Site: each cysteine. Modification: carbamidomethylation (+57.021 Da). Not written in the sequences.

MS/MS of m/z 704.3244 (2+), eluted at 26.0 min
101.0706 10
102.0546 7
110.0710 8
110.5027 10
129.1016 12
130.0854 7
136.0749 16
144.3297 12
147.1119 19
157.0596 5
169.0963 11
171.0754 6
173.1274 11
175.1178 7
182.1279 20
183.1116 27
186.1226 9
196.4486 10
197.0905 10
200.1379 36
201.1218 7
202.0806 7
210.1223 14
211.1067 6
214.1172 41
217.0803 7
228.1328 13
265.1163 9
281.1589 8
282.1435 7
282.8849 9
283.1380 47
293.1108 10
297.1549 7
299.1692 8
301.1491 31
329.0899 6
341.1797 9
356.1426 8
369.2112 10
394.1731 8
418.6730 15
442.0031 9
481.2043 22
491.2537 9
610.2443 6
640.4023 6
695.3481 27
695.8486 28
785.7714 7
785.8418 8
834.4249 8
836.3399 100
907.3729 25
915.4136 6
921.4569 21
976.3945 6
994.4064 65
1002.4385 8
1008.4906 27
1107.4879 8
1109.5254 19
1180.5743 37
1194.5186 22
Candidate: VNSISAPEESCSK (very high)
PTMs: only the fixed ones
Molecular formula: C56H94N16O24S
Precursor mass error: -0.4 ppm
Bonds covered: 9 of 12
From protein: Structural maintenance of chromosomes protein 5 (smc5, A0A671YJ70)
Residues: 529-541
Protein's organism: Sparus aurata
Order not shown by the fragments: V1-N2, P7-E8, C11-S12
Peak identities: {"102.0546": "imm E", "129.1016": "y1-H2O", "130.0854": "y1-NH3", "147.1119": "y1", "169.0963": "int(AP)", "173.1274": "int(SI-CO)", "183.1116": "int(SI-H2O)", "186.1226": "a2", "197.0905": "b2-NH3", "201.1218": "int(SI)", "202.0806": "int(NS)", "214.1172": "b2", "217.0803": "int(ES)", "283.1380": "b3-H2O", "301.1491": "b3", "356.1426": "int(PEE)", "369.2112": "int(ISAP)", "394.1731": "y3", "418.6730": "y7++", "481.2043": "y4", "610.2443": "y5", "836.3399": "y7", "907.3729": "y8", "976.3945": "y9-H2O", "994.4064": "y9", "1107.4879": "y10", "1194.5186": "y11"}
Probably mixed in: QVATSSETLQTSR (2+), giving y1 175.1178, b2 228.1328, b3 299.1692, y4 491.2537, y7 834.4249, y8 921.4569, y9 1008.4906, y11 1180.5743

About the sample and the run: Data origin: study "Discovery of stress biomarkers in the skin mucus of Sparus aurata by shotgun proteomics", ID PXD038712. The sample material stems from Sparus aurata. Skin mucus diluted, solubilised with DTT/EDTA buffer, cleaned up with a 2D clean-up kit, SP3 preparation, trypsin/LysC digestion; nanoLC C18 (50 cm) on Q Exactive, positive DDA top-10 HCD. Recorded for this sample: material: skin mucus; treatment: repeated net-handling. Proteolysis: trypsin. Analysis was carried out on Q Exactive.